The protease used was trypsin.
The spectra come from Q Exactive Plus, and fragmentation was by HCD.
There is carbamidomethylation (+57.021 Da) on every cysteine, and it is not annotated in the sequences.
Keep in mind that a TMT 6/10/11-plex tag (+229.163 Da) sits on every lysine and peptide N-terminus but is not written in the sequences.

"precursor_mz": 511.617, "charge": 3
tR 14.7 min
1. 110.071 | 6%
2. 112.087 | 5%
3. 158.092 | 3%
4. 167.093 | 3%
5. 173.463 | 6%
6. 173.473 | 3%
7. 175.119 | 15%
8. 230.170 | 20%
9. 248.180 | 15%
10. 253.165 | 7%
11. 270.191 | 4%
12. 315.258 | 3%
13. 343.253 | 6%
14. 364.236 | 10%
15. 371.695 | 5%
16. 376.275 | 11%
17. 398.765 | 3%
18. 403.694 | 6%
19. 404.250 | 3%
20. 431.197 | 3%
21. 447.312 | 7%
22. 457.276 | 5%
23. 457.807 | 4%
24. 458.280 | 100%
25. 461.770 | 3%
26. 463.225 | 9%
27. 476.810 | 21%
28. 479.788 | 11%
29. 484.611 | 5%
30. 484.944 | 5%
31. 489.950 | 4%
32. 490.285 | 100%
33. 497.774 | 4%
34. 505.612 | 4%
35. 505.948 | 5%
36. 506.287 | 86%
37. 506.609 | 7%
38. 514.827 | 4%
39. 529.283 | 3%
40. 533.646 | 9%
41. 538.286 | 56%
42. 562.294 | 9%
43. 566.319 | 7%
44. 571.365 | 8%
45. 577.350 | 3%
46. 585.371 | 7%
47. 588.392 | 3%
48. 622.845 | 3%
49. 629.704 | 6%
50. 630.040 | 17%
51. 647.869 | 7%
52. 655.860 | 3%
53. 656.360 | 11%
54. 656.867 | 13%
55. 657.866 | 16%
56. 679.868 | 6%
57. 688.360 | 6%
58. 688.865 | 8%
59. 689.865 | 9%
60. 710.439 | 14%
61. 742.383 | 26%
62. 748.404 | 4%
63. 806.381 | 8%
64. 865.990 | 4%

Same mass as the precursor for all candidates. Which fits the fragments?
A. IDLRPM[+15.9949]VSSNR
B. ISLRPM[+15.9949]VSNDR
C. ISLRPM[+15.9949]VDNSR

Option A: IDLRPM[+15.9949]VSSNR. Looking at matched b and y ions, we get 12 for A, 4 for B and 4 for C.

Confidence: 0.99
Assigned peaks: {"458.280": "b_2", "490.285": "p-CH4SO+++", "506.287": "y_9-CH4SO++", "538.286": "y_9++", "742.383": "y_7-CH4SO", "230.170": "tag ion", "175.119": "y_1", "710.439": "b_4-NH3", "364.236": "b_4++", "463.225": "y_4", "562.294": "y_5", "806.381": "y_7", "571.365": "b_3", "403.694": "y_7++", "679.868": "b_10++", "343.253": "b_1", "112.087": "imm R-NH3", "505.948": "p-H2O+++ iso1", "371.695": "y_7-CH4SO++", "505.612": "p-H2O+++", "158.092": "y_1-NH3", "404.250": "b_5-NH3++", "622.845": "b_9++", "431.197": "PM[+15.9949]VS internal", "315.258": "a_1", "529.283": "y_9-H2O++"}